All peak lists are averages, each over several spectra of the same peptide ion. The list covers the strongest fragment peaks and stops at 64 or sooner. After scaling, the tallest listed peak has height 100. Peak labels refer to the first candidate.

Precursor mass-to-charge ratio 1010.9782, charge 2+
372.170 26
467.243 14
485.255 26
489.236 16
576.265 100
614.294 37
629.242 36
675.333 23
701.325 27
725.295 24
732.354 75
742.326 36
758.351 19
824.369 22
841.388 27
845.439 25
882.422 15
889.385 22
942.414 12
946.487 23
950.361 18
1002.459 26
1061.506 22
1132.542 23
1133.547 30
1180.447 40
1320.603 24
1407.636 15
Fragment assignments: 489.236 [y(4)]; 576.265 [y(5)]; 675.333 [y(6)]; 732.354 [y(7)]; 845.439 [y(8)]; 946.487 [y(9)]; 1061.506 [y(10)]; 1132.542 [y(11)]; 1320.603 [y(13)]; 1407.636 [y(14)]; 372.170 [b(3)]; 485.255 [b(4)]; 614.294 [b(5)]; 701.325 [b(6)]; 758.351 [b(7)]; 889.385 [b(8)]; 467.243 [b(4)-H2O]; 942.414 [b(9)-H2O]; 1002.459 [precursor-NH3 2+]; 1133.547 [y(11) iso1]
Assignment: EELLESGMADTLGVSADQR
Probability correct: 99%
Modifications: none
Calculated mass: 2019.9419 Da
Matched intensity: 73%
Residues whose order the peaks leave open: E1-L3, A16-R19

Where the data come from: The sample was prepared from Zea mays. The fragmentation method was CID.